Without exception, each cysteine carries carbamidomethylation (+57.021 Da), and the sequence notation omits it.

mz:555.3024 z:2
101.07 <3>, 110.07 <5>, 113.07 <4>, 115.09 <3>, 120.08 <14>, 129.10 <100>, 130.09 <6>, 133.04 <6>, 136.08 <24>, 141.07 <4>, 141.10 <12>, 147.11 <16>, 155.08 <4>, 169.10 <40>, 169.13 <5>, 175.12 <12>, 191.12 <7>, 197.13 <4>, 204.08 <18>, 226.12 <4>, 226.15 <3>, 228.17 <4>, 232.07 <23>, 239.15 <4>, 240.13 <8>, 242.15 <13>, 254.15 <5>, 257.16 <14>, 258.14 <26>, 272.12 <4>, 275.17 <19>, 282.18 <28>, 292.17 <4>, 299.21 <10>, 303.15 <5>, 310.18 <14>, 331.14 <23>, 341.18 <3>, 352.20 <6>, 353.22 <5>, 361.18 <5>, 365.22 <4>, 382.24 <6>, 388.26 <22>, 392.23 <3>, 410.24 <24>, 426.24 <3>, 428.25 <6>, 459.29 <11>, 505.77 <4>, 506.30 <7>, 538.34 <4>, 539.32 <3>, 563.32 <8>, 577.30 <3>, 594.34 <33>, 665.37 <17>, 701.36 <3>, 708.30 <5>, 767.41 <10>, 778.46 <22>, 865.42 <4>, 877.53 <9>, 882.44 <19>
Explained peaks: y1 +K (147.11), y2 +Y (310.18), y4 +PV (506.30), y5 +G (563.32), y7 +GF (767.41), y8 +D (882.44), y9 2+ +K (505.77), b2 +VK (228.17), b7 (701.36), y1-H2O (129.10), y1-NH3 (130.09), y2-H2O (292.17), y8-NH3 (865.42), Imm-F (120.08), Imm-Y (136.08)
Sequence: VKDGFGPVYK (confident, 99%)
Chemical formula: C53H80N12O14 | Monoisotopic mass: 1108.5917 Da | Intensity explained: 32% | Bond coverage: 8 of 9 | Source protein: Threonine synthase (NCU03425, Q1K5C3) | Precursor neutral mass: 1108.590 Da | Order taken from the database: G4-F5

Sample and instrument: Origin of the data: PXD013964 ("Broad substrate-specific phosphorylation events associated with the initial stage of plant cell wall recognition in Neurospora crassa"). Organism(s): Neurospora crassa. Experimental condition: strain: FGSC 2489; genotype: wild type; medium: Vogel's salts, pre-grown on 2% sucrose; treatment: D-galacturonic acid + L-rhamnose; dose: 1 mM each; time: 2 minute. Protease: trypsin. Source instrument: Q Exactive.